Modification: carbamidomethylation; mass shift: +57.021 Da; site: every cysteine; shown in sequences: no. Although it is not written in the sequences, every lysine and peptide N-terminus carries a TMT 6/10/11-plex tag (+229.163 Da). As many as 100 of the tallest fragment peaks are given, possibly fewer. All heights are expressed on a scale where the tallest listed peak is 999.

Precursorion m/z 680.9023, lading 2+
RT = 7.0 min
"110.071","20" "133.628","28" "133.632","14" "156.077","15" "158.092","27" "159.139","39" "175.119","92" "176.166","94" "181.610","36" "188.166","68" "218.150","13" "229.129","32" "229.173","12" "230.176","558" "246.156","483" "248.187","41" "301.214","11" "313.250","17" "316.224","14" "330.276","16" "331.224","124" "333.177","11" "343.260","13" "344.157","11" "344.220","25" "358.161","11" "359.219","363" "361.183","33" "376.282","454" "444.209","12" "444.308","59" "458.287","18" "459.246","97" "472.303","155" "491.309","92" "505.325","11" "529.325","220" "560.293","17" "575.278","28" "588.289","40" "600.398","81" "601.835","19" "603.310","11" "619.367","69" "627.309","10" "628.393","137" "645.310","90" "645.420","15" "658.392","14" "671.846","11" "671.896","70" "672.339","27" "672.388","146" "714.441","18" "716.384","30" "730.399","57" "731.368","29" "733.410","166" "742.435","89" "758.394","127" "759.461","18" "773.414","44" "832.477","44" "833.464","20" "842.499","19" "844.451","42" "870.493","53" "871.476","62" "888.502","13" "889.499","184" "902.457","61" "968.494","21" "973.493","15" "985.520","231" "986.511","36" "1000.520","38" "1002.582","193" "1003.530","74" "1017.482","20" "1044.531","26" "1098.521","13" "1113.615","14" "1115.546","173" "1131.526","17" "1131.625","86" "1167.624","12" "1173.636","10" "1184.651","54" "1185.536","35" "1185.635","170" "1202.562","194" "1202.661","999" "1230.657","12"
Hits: {"ELGVNQDK": 0.99}
Chemical formula: C53[13C]8H103N13[15N]2O19; Share of listed intensity explained: 40%; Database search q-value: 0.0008; Protein match: 3-mercaptopyruvate sulfurtransferase (sseA, P58388); Position in protein: 81-88
Peak assignments:
  331.224 a1
  359.219 b1
  376.282 y1
  444.308 a2
  472.303 b2
  491.309 y2
  529.325 b3
  600.398 a4
  619.367 y3
  628.393 b4
  671.896 prec-H2O++
  672.388 prec-NH3++
  714.441 a5
  716.384 y4-NH3
  733.410 y4
  742.435 b5
  832.477 y5
  842.499 a6
  870.493 b6
  871.476 y6-H2O
  889.499 y6
  968.494 b7-NH3
  985.520 b7
  1002.582 y7

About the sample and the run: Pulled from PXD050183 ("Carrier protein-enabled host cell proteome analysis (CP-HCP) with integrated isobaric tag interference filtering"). The sample material stems from Escherichia coli. The sample: strain: DH5-alpha; material: cell lysate digest; medium: LB broth. Protease used: trypsin. For these measurements the instrument was Orbitrap Fusion and fragmentation was done by HCD.